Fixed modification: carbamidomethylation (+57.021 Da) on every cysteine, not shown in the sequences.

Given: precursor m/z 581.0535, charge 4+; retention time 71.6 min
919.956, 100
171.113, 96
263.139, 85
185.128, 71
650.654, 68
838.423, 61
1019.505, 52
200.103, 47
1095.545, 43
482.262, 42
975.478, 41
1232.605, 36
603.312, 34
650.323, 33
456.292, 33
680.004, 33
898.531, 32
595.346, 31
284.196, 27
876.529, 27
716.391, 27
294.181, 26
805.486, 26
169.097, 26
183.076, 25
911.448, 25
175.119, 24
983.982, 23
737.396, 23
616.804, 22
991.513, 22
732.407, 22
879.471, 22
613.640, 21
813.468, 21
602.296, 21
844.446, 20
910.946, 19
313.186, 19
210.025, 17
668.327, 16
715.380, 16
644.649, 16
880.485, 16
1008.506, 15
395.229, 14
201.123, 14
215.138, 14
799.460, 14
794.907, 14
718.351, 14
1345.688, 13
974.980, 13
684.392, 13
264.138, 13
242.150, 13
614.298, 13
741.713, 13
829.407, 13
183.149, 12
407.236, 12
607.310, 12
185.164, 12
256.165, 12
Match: VALAQYSDKLHSEFHLSTFK 99%
PTMs: none | Monoisotopic mass: 2320.1852 Da | Precursor mass error: -0.1 ppm | Explained intensity: 57% | Cleavages seen: 17 of 19 | Protein's organism: Homo sapiens
Fragment matches: 919.956: y15(2+); 171.113: b2; 185.128: int AL; 838.423: y14(2+); 1019.505: y17(2+); 200.103: int AQ; 1095.545: y9; 482.262: y4; 975.478: y16-NH3(2+); 1232.605: y10; 680.004: y17(3+); 595.346: y5; 284.196: b3; 294.181: y2; 911.448: y15-NH3(2+); 983.982: y16(2+); 737.396: y12(2+); 616.804: y10(2+); 732.407: y6; 879.471: y7; 613.640: y15(3+); 910.946: y15-H2O(2+); 313.186: int LAQ; 715.380: b7-H2O; 1008.506: y8; 395.229: y3; 201.123: int LS; 794.907: y13(2+); 1345.688: y11; 974.980: y16-H2O(2+); 256.165: int ALA

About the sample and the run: Sampled organism(s): Homo sapiens. Sample conditions: material: lung tissue; clinical group: lung adenocarcinoma tumor; method: nanoLC-MS/MS, Q Exactive Plus, data-dependent, label-free. Proteolytic enzyme: trypsin. Fragmented using HCD.